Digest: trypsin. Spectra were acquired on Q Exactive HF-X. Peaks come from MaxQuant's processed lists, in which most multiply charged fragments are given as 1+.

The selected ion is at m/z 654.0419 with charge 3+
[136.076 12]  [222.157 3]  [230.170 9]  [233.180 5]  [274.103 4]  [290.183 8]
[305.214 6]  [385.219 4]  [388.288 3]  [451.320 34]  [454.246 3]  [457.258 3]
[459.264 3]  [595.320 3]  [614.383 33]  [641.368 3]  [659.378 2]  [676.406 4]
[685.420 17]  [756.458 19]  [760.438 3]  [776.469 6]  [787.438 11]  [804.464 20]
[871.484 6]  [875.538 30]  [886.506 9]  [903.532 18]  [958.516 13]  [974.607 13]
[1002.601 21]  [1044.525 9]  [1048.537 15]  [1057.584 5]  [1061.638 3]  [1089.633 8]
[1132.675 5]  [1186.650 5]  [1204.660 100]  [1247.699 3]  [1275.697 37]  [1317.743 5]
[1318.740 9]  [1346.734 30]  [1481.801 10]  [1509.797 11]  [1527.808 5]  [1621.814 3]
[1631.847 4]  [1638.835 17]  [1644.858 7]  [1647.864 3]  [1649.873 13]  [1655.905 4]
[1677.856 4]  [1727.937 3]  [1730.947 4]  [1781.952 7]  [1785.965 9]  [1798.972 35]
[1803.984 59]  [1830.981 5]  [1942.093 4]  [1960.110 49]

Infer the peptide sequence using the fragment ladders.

With m/z 654.0419 and charge 3+, the precursor has a neutral mass of 1959.104 Da.

y series, C-terminal end first, starting from the mass of water plus a proton (19.018):
y1 451.320: +432.302 = K(+304.21)
y2 614.383: +163.063 = Y
y3 685.420: +71.037 = A
y4 756.458: +71.038 = A
y5 871.484: +115.026 = D
y6 958.516: +87.032 = S
y7 1057.584: +99.068 = V
MH+ - last y ion: 902.53 = an open gap

b series, reading in from the N-terminus, initial value a proton (1.007):
b? 676.406: +675.399 = an open gap
b? 804.464: +128.058 = Q
b? 903.532: +99.068 = V
b? 1002.601: +99.069 = V
b? 1089.633: +87.032 = S
b? 1204.660: +115.027 = D
b? 1275.697: +71.037 = A
b? 1346.734: +71.037 = A
b? 1509.797: +163.063 = Y
From the last b ion up to MH+ less water: 432.30 = K(+304.21)

These singly charged ions give only part of the sequence: {675.399}QVVSDAAYK[TMTpro].

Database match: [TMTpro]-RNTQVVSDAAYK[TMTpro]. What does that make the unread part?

675.399 = [TMTpro]-RNT (calculated 675.399)
The peptide's calculated mass is 1959.103 Da.

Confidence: 0.99
Assignments: 451.320 [y1]; 614.383 [y2]; 685.420 [y3]; 756.458 [y4]; 871.484 [y5]; 958.516 [y6]; 1057.584 [y7]; 676.406 [b3]; 804.464 [b4]; 903.532 [b5]; 1002.601 [b6]; 1089.633 [b7]; 1204.660 [b8]; 1275.697 [b9]; 1346.734 [b10]; 1509.797 [b11]; 1481.801 [y11-H2O]; 659.378 [b3-NH3]; 787.438 [b4-NH3]; 886.506 [b5-NH3]; 1186.650 [b8-H2O]; 776.469 [a4]; 875.538 [a5]; 974.607 [a6]; 1061.638 [a7]; 1247.699 [a9]; 1318.740 [a10]; 1960.110 [prec]; 274.103 [int. SDA]; 136.076 [immonium Y]; 305.214 [whole tag]